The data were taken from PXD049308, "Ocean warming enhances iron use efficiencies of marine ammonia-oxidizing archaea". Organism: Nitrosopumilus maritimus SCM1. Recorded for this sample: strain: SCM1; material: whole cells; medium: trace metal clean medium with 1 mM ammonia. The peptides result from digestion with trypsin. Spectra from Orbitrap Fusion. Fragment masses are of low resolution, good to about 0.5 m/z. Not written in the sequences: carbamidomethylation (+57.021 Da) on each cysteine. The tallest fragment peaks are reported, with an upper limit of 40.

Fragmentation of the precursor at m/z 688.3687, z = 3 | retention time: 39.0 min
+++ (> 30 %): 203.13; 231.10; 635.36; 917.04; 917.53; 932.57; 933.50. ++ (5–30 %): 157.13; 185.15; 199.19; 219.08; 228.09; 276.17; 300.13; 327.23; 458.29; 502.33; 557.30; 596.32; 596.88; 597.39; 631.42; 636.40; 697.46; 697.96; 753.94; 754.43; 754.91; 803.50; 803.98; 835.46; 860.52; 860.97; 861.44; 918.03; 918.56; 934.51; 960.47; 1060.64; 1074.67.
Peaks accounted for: y1-H2O = 157.13; a2 = 203.13; b2 = 231.10; b4 = 458.29; b9++ = 502.33; b5 = 557.30; y5 = 635.36; y12++ = 697.46; y13++ = 753.94; y14++ = 803.50; y7 = 835.46; y15++ = 860.52; y16++ = 917.04; y8 = 932.57; y8 iso1 = 933.50; y9 = 1060.64
Possible peptides:
1. TELNVLADFKPTVPEAYR	99%
Mods: none
Formula: C94H147N23O29
Precursor error: +5.2 ppm
Intensity explained: 57%
Backbone bonds with an ion: 9 of 17
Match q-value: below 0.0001
Source protein: PfkB domain protein (Nmar_1745, A9A2W4)
Protein positions: 94-111
Species: Nitrosopumilus maritimus
Order not fixed by the main ion series: T1-E2, A7-F9, T12-V13, P14-R18